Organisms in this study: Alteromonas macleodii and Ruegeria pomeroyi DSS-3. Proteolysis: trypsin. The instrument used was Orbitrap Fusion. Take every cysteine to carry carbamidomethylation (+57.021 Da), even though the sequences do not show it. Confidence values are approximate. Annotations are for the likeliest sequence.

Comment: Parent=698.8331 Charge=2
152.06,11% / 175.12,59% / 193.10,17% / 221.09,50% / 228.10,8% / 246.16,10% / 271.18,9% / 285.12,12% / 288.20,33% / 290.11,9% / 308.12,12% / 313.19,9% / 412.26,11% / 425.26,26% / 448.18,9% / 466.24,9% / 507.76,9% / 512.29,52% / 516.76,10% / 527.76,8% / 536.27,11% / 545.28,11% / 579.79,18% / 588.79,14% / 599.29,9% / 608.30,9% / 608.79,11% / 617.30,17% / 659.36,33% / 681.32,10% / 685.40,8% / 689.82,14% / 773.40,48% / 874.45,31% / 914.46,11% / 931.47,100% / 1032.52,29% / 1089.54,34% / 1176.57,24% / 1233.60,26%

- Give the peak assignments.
  * 175.12 = y1
* 193.10 = a2
* 221.09 = b2
* 271.18 = y2-NH3
* 288.20 = y2
* 290.11 = b3-H2O
* 308.12 = b3
* 425.26 = y3
* 448.18 = b5-H2O
* 466.24 = y8++
* 507.76 = y9-H2O++
* 512.29 = y4
* 516.76 = y9++
* 536.27 = y10-H2O++
* 545.28 = y10++
* 579.79 = y11-H2O++
* 588.79 = y11++
* 608.30 = y12-H2O++
* 608.79 = y12-NH3++
* 617.30 = y12++
* 659.36 = y5
* 689.82 = precursor-H2O++
* 773.40 = y6
* 874.45 = y7
* 931.47 = y8
* 1032.52 = y9
* 1089.54 = y10
* 1176.57 = y11
* 1233.60 = y12

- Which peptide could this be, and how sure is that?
    YGSGTGTNFSHLR: 99%

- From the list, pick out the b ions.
  b2 and b3.